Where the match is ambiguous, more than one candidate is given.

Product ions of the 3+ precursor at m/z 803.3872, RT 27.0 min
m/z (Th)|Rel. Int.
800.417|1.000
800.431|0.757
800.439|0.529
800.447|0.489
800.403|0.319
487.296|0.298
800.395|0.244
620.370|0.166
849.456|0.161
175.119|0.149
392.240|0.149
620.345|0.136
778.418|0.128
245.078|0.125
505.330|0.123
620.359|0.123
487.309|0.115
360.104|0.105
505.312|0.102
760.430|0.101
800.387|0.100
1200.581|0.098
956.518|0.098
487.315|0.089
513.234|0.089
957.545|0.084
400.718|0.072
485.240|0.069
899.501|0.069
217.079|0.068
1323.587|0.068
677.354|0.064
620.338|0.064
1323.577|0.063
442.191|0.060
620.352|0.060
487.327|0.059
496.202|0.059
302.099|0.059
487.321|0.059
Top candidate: (itraq8)-SIDGTADDEDEGVPTDQAIR
Reliability: 99%
Runners-up: none found
PTMs: an iTRAQ 8-plex tag on the N-terminus
Elemental formula: C91[13C]7H158N27[15N]O42
Theoretical neutral mass: 2407.1294 Da
Mass error: +4.3 ppm
Explained intensity: 38%
Bond coverage: 12 of 19
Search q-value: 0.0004
Neutral mass: 2407.140 Da
Order taken from the database: G4-T5, D7-E9, P14-D16, Q17-I19
Annotated peaks:
175.119 y_1
302.099 int(ADD)
360.104 int(DDE)
392.240 b_1
400.718 y_7^2
442.191 int(PTDQ)
487.296 y_4
487.321 b_2-18
505.330 b_2
513.234 int(PTDQA)
620.352 b_3
778.418 b_5
800.431 y_7
849.456 b_6
899.501 y_8
956.518 y_9
1200.581 y_11
1323.587 b_10

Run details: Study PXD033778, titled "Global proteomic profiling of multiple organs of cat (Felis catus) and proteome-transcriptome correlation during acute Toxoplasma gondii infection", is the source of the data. Sample origin: Felis catus. Conditions of this sample: time: 7 days post-infection. The proteins underwent trypsin digestion. What were the spectra measured on? TripleTOF 5600.